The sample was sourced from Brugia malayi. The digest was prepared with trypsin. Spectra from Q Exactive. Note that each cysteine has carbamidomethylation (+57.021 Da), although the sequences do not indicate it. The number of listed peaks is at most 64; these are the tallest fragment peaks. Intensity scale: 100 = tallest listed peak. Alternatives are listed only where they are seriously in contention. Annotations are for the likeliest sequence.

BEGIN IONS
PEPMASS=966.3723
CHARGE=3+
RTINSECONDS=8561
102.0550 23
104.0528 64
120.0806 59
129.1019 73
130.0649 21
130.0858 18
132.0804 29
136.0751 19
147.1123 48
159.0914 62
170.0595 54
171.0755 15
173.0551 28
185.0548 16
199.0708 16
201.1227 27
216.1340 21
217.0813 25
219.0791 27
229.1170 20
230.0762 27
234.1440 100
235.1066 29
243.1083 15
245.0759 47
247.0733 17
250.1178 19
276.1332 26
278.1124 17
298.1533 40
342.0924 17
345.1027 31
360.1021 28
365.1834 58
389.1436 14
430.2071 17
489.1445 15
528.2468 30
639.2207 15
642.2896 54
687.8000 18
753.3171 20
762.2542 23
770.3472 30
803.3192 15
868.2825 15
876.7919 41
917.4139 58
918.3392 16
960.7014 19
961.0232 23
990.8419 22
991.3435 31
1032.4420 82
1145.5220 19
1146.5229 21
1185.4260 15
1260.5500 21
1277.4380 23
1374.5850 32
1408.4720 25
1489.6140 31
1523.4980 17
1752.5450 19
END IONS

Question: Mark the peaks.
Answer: 147.1123 y1+ +K; 234.1440 y2+ +S; 365.1834 y3+ +M; 528.2468 y4+ +Y; 642.2896 y5+ +N; 770.3472 y6+ +Q; 917.4139 y7+ +F; 1032.4420 y8+ +D; 1145.5220 y9+ +L; 1260.5500 y10+ +D; 1374.5850 y12+ +GG; 687.8000 y12++; 1489.6140 y13+ +N[+0.9840]; 430.2071 b3+ +WKD; 803.3192 b6+ +EDE; 918.3392 b7+ +D; 1277.4380 b10+ +EDD; 639.2207 b10++; 1408.4720 b11+ +M; 1523.4980 b12+ +N[+0.9840]; 762.2542 b12++; 876.7919 b15++ +GGD; 990.8419 b17++ +LD; 1185.4260 b20++ +FQN; 129.1019 y1-H2O+; 130.0858 y1-NH3+; 216.1340 y2-H2O+; 753.3171 y6-NH3+; 298.1533 b2-NH3+; 868.2825 b15-NH3++; 960.7014 precursor-NH3+++; 173.0551 N[+0.9840]G internal; 201.1227 DL-CO internal; 217.0813 DE-CO internal; 219.0791 MS internal; 229.1170 DL internal; 230.0762 N[+0.9840]GG internal; 243.1083 QN internal; 245.0759 DE internal; 247.0733 DM internal; 250.1178 NY-CO internal; 276.1332 FQ internal; 278.1124 NY internal; 342.0924 DED-H2O internal; 345.1027 N[+0.9840]GGD internal; 360.1021 DED internal; 489.1445 DEDE internal; 102.0550 imm. E; 104.0528 imm. M; 120.0806 imm. F; 136.0751 imm. Y; 159.0914 imm. W; 991.3435 b17++ isotope; 1146.5229 y9+ isotope

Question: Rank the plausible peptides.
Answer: WKDEDEDEDDMN[+0.9840]GGDLDFQNYMSK (99%)

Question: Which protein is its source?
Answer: Hypothetical 19.4 kDa protein ZC395.10 in chromosome III, putative (Bma-daf-41, A0A4E9FFC5), residues 110 to 133 (shared; other genes: 1).